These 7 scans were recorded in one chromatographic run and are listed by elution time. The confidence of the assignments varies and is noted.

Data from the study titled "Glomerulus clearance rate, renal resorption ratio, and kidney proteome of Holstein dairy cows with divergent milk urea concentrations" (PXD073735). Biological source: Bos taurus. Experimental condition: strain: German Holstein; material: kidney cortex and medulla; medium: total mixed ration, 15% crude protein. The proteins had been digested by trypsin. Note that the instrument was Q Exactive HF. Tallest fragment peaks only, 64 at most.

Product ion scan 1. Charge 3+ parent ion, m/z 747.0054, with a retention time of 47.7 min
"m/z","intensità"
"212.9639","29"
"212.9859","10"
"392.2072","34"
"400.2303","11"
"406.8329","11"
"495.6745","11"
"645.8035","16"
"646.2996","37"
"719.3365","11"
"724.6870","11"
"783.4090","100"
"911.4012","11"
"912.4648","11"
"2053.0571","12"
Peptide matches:
1) QTFESETLEC[Propionamide]SEPSAQAGPR at M+1: 60%
Fragment ions:
392.2072: y8++
400.2303: y4
783.4090: y8
912.4648: y9

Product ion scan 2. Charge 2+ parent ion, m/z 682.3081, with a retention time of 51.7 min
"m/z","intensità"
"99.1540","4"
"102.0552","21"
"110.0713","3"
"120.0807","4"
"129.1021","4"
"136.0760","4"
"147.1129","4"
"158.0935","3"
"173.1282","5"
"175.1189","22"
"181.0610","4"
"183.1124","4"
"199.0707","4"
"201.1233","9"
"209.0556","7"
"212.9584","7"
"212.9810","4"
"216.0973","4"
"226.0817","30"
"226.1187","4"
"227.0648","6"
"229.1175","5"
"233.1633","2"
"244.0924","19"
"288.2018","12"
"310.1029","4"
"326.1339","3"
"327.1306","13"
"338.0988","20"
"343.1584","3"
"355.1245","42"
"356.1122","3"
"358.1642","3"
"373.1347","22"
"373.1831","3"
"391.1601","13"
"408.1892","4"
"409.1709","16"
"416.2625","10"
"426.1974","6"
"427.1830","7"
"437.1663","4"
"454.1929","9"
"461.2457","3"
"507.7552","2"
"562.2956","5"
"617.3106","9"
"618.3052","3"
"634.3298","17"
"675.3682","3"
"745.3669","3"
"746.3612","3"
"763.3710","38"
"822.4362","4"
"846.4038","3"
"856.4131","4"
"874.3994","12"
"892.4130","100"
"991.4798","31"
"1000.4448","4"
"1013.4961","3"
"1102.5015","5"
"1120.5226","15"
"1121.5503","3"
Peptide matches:
1) ENEVEEW[Dioxidation]QLR: 90%
Chemical formula: C57H86N16O23
Fragment ions:
102.0552: a1
158.0935: y1-NH3
175.1189: y1
201.1233: int EV-CO
216.0973: a2
226.0817: b2-H2O
227.0648: b2-NH3
229.1175: int EV
244.0924: b2
288.2018: y2
343.1584: int NEV
355.1245: b3-H2O
356.1122: b3-NH3
373.1347: b3
373.1831: y5-H2O++
416.2625: y3
454.1929: b4-H2O
634.3298: y4
745.3669: y5-H2O
763.3710: y5
874.3994: y6-H2O
892.4130: y6
991.4798: y7
1120.5226: y8

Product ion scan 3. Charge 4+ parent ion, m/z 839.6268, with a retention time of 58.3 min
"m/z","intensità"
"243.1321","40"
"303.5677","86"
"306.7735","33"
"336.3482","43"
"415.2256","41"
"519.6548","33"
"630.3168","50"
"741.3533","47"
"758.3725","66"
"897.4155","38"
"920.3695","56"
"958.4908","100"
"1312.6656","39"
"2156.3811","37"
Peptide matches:
1) IEFDNDADPSSESKEDQWM[Oxidation]GVTVQSQGPGGK at M+1: 50%
2) IEFDNDADPSSESKEDQW[Oxidation]MGVTVQSQGPGGK at M+1: 5%
Positional isomers that this scan does not fully resolve.
Fragment ions (best match):
243.1321: b2
415.2256: y5
630.3168: y7
741.3533: y8-NH3
758.3725: y8
920.3695: b8
958.4908: y10

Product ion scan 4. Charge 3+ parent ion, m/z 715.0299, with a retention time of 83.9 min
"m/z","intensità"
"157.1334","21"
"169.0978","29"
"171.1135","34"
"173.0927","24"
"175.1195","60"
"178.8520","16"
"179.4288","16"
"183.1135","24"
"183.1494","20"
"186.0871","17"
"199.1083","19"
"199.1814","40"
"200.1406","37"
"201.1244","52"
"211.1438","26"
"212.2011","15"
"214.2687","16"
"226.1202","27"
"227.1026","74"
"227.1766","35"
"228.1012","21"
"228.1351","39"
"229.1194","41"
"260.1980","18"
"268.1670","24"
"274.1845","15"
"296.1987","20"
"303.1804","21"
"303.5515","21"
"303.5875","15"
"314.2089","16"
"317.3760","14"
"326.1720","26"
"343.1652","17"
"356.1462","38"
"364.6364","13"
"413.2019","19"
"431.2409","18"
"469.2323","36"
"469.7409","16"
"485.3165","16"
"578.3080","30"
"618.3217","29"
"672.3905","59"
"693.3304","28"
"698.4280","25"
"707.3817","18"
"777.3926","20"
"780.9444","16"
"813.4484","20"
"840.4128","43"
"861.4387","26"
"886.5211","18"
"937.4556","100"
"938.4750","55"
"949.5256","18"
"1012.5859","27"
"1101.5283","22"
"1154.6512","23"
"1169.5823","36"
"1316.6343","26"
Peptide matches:
1) ILAAVASSISEYPFDFQGAR at M+1: 90%
Chemical formula: C98H148N24O30
Fragment ions:
175.1195: y1
199.1814: a2
227.1766: b2
303.1804: y3
431.2409: y4
469.2323: y8++
578.3080: y5
693.3304: y6
840.4128: y7
937.4556: y8

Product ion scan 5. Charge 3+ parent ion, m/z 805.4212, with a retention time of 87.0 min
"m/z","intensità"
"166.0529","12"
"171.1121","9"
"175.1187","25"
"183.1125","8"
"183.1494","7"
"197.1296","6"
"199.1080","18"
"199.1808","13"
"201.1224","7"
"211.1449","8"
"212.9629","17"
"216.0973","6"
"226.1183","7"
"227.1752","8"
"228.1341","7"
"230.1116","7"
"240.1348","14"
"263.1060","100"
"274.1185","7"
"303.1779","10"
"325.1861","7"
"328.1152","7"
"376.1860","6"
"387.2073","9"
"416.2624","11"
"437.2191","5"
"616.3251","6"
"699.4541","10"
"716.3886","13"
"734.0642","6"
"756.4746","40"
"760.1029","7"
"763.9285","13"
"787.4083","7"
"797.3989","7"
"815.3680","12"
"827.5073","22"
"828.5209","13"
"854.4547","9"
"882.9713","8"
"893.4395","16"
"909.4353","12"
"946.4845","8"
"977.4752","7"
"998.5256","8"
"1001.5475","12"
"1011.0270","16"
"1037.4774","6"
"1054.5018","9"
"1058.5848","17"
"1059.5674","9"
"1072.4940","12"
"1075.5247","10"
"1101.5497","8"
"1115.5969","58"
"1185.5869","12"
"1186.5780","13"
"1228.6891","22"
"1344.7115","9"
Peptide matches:
1) EKPDDPLNYLIGGC[Propionamide]AGGLILGAR at M+1: 99%
Chemical formula: C106H173N29O33S
Fragment ions:
175.1187: y1
228.1341: int IGG
240.1348: b2-H2O
303.1779: y3
325.1861: int PLN
328.1152: int PDD
416.2624: y4
699.4541: y7
756.4746: y8
827.5073: y9
909.4353: b8
1001.5475: y10
1054.5018: b9-H2O
1058.5848: y11
1072.4940: b9
1115.5969: y12
1185.5869: b10
1228.6891: y13

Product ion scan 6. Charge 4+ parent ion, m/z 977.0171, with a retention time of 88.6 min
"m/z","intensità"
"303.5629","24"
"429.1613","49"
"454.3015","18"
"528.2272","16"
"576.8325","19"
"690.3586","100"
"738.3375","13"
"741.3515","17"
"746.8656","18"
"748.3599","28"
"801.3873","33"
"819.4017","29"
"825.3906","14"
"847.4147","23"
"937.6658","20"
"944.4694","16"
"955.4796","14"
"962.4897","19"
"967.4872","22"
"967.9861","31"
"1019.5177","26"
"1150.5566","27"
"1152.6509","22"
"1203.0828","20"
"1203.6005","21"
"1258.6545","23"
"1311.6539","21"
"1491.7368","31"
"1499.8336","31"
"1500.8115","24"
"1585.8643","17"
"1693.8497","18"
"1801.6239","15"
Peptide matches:
1) VGLAIKPGTSVEYLAPWANQIDM[Oxidation]ALVMTVEPGFGGQK at M+1: 45%
2) VGLAIKPGTSVEYLAPW[Oxidation]ANQIDMALVMTVEPGFGGQK at M+1: 10%
Positional isomers that this scan does not fully resolve.
Fragment ions (best match):
454.3015: b5
576.8325: b12++
690.3586: y7
801.3873: y8-H2O
819.4017: y8
1019.5177: y10
1150.5566: y11
1152.6509: b12
1203.0828: y22++
1499.8336: b15

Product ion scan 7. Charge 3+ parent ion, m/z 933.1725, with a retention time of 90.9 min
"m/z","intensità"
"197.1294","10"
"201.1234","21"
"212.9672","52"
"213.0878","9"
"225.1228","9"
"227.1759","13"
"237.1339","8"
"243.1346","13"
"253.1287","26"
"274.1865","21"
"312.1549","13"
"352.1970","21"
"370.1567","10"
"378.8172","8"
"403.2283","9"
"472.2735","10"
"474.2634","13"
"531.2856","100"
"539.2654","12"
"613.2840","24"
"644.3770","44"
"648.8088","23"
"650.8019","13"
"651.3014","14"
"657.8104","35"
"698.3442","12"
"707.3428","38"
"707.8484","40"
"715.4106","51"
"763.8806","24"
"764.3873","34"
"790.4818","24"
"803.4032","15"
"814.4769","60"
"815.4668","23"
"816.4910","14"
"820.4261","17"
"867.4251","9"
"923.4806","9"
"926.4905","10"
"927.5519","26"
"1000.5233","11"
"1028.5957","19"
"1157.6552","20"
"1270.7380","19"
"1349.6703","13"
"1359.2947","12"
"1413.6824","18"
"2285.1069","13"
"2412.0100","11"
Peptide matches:
1) IAGC[Propionamide]LHM[Oxidation]TVETAVLIETLVALGAEVR at M+1: 95%
Chemical formula: C122H210N32O38S2
Fragment ions:
201.1234: int TV
225.1228: int IE-H2O
227.1759: int LI
243.1346: int IE
274.1865: y2
403.2283: y3
474.2634: y4
531.2856: y5
613.2840: b11-H2O++
644.3770: y6
648.8088: b12-H2O++
657.8104: b12++
698.3442: b13-H2O++
707.3428: b13++
707.8484: b13++ 13C
715.4106: y7
763.8806: b14++
764.3873: b14++ 13C
814.4769: y8
820.4261: b15++
927.5519: y9
1028.5957: y10
1157.6552: y11
1270.7380: y12
1413.6824: b13